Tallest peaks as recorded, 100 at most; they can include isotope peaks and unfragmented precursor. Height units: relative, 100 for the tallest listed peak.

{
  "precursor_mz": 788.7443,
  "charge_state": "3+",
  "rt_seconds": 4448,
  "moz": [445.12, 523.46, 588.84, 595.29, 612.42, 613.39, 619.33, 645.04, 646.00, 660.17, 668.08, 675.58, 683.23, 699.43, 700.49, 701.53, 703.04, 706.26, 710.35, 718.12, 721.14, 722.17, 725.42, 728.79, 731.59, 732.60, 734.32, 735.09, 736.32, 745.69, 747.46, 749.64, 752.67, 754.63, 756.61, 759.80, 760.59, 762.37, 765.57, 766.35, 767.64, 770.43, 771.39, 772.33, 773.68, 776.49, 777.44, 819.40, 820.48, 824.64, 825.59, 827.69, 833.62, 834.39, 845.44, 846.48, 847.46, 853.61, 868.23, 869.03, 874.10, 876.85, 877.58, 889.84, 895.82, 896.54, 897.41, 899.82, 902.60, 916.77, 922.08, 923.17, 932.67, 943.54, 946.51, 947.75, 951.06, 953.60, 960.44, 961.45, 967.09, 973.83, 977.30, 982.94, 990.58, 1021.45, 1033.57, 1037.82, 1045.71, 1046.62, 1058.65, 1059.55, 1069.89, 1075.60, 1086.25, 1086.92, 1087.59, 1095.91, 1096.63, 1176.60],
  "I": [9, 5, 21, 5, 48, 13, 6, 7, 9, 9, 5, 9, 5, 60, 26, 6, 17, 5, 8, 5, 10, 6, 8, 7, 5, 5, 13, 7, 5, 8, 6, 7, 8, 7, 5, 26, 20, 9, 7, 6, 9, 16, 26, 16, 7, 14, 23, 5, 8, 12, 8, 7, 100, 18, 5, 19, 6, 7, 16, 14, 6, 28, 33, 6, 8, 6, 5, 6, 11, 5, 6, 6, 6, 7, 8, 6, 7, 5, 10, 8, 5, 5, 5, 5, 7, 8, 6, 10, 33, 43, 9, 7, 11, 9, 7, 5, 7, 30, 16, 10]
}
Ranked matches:
  AMVYRPDIVMLDNFSPLQVR: 99%
Molecular formula: C106H170N28O29S2
Share of listed intensity explained: 34%
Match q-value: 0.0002
Measured neutral mass: 2363.211 Da
Order not fixed by the main ion series: A1-I8, V9-M10, P16-V19
Identified fragments: 833.62 [b14++], 699.43 [y6+], 612.42 [y5+], 1045.71 [b9+ or b18++], 1095.91 [b19++], 700.49 [y6+ isotope], 588.84 [b10++], 846.48 [y7+], 703.04 [b12++], 613.39 [y5+ isotope], 960.44 [y8+], 1176.60 [b10+], 1075.60 [y9+], 946.51 [b8+], 943.54 [y8-NH3+], 847.46 [y7+ isotope]

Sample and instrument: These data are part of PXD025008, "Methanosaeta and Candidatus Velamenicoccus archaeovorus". Recorded for this sample: run type: fraction series; organism: Methanosaeta and Candidatus Velamenicoccus archaeovorus (enrichment culture); material: cells; medium: methanogenic medium with limonene as carbon source; extract: 10 000 S pellet (10kS cells); fraction: gel slice 01. The protease here was trypsin. The instrument in this experiment was LTQ Orbitrap Velos; ions were fragmented by CID. Low-resolution MS/MS; allow 0.5 m/z on fragment masses.